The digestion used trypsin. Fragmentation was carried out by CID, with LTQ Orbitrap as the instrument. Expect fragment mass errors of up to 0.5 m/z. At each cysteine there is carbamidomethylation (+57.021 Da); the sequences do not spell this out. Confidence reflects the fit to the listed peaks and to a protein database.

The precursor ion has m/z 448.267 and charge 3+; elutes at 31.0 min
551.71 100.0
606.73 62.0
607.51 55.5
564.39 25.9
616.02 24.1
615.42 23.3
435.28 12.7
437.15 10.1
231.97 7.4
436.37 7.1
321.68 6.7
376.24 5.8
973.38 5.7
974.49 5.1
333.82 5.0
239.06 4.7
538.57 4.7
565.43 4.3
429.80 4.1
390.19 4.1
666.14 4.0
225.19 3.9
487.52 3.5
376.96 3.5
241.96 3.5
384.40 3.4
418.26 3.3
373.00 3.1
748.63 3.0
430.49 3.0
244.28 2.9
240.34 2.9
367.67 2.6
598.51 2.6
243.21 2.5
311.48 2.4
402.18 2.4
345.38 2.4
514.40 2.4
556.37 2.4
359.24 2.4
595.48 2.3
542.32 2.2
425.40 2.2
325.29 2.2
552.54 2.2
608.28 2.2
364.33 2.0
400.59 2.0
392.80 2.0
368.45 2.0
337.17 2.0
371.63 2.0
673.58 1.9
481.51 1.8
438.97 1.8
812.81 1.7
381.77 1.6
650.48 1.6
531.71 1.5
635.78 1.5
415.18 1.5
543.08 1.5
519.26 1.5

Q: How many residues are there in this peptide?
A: Residue count: 11.

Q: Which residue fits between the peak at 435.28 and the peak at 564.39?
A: The residue mass of glutamate (E) is 129.04, which matches the gap of 129.11.

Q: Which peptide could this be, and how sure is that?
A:
#1 IQKPQAIELFR 99%

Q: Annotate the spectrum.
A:
* 435.28 = y3
* 564.39 = y4
* 973.38 = y8
* 551.71 = y9²⁺
* 615.42 = y10²⁺
* 241.96 = b2
* 666.14 = b6
* 390.19 = b7²⁺
* 606.73 = y10-NH3²⁺ or y10-H2O²⁺
* 565.43 = y4+i

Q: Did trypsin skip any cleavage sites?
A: The peptide contains none.